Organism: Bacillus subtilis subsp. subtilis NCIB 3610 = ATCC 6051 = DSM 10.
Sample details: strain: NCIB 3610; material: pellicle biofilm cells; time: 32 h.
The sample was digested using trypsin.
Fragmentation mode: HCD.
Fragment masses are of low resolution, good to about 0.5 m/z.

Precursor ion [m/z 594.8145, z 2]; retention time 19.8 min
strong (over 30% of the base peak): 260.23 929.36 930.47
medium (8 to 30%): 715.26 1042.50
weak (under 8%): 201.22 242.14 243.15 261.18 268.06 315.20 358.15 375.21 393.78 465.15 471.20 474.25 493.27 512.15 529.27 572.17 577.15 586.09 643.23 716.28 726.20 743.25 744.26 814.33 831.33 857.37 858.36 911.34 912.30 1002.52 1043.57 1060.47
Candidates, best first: {"SVQREDVDIK": 0.99}
Calculated monoisotopic mass: 1187.6146 Da
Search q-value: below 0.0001
Organism: Bacillus subtilis
Observed mass: 1187.614 Da
Residues whose order the peaks leave open: S1-D6
Peaks accounted for:
  242.14 y2-H2O
  260.23 y2
  375.21 y3
  465.15 b8++
  474.25 y4
  715.26 b6
  716.28 b6 iso1
  814.33 b7
  857.37 y7-NH3
  858.36 y7-NH3 iso1
  929.36 b8
  930.47 b8 iso1
  1042.50 b9
  1043.57 b9 iso1